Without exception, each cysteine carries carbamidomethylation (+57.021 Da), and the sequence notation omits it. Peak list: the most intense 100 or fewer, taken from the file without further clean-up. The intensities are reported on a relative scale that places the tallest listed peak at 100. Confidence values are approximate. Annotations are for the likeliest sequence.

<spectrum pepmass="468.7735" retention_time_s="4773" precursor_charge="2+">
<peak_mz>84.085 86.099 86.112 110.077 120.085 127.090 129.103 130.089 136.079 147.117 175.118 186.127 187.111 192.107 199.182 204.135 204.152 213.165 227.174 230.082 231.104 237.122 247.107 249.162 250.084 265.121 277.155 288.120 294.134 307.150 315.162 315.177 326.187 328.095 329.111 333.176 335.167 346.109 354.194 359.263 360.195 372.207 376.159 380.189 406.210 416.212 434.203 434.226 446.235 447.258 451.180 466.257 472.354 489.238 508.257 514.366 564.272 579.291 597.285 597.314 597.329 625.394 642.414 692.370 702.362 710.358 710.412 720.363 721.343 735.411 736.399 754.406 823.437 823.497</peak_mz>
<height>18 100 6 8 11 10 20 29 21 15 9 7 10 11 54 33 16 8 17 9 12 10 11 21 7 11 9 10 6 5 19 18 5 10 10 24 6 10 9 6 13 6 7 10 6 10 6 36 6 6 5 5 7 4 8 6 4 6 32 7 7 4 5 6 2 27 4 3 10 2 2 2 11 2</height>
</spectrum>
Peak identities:
204.135  y2
333.176  y3
434.226  y4
597.285  y5
710.358  y6
823.437  y7
227.174  b2
129.103  y1-H2O
187.111  y2-NH3
315.162  y3-H2O
416.212  y4-H2O
692.370  y6-H2O
199.182  a2
277.155  internal IY
288.120  internal TEG
451.180  internal YTEG
86.099  imm(L/I)
Peptide call: ILIYTEGK
Posterior probability: 99%
Chemical formula: C44H73N9O13
Theoretical neutral mass: 935.5328 Da
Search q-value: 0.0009
Protein's organism: Helicobacter pylori
Precursor neutral mass: 935.532 Da

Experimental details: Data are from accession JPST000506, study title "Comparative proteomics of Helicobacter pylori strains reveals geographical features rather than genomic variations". Sample details: organism: Helicobacter pylori. Cleaved with trypsin.